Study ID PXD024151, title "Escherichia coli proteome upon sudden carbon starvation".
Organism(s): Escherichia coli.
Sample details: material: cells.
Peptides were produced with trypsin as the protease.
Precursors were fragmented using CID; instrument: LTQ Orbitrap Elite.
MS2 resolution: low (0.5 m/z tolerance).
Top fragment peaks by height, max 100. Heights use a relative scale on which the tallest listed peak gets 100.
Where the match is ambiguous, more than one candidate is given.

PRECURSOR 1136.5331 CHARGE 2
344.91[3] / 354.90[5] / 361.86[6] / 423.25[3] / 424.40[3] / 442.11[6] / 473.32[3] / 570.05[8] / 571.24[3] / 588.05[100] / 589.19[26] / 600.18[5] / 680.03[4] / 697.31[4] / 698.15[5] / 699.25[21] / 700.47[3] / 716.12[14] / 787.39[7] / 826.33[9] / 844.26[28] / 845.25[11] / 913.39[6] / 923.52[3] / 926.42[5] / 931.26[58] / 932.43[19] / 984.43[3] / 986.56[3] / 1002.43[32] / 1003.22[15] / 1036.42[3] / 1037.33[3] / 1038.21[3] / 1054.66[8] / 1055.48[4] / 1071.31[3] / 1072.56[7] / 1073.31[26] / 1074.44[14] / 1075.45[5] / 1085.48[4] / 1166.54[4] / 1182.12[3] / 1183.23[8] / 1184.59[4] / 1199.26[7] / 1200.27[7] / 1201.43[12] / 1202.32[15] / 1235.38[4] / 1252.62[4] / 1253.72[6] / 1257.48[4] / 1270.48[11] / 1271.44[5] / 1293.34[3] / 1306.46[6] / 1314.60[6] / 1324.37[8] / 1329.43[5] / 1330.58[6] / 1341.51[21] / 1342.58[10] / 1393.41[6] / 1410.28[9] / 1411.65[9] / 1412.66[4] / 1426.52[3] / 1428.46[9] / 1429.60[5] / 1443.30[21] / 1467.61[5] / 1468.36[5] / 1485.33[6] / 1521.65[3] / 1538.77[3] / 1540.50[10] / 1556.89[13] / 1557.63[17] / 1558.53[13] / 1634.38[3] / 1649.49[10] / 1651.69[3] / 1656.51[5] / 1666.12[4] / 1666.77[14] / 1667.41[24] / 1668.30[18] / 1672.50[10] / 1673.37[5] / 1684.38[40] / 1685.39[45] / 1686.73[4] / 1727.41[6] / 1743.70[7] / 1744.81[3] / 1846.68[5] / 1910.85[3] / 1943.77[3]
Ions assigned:
361.86 → y3
588.05 → y5
716.12 → y6
787.39 → y7
844.26 → y8
931.26 → y9
1002.43 → y10
1073.31 → y11
1201.43 → y12
1329.43 → y13
1443.30 → y14
1557.63 → y15
1672.50 → y16
1743.70 → y17
1943.77 → y19
600.18 → b6
1071.31 → b10
1199.26 → b11
1270.48 → b12
1341.51 → b13
1428.46 → b14
1485.33 → b15
1684.38 → b17
1910.85 → b19
570.05 → y5-H2O
699.25 → y6-NH3
826.33 → y8-H2O
913.39 → y9-H2O
984.43 → y10-H2O
1426.52 → y14-NH3
1540.50 → y15-NH3
697.31 → b7-H2O
926.42 → b9-NH3
1324.37 → b13-NH3
1410.28 → b14-H2O
1411.65 → b14-NH3
1467.61 → b15-H2O
1468.36 → b15-NH3
1666.77 → b17-H2O
1667.41 → b17-NH3
589.19 → y5 13C
845.25 → y8 13C
932.43 → y9 13C
1074.44 → y11 13C
1200.27 → b11 13C
1271.44 → b12 13C
1342.58 → b13 13C
1412.66 → b14-NH3 13C
1429.60 → b14 13C
1558.53 → y15 13C
1668.30 → b17-NH3 13C
1673.37 → y16 13C
1744.81 → y17 13C
Assignment: AQEVTADNNQQAASGAQPEQSK (0.99)
Mods: none
Theoretical neutral mass: 2271.0363 Da
Mass error: +6.7 ppm
Explained intensity: 72%
Cleavages seen: 15 of 21
From protein: Multidrug efflux pump subunit AcrA (acrA, P0AE07)
Location: 375-396
Stretches of unproven order: A1-E3, V4-T5, P18-E19, Q20-K22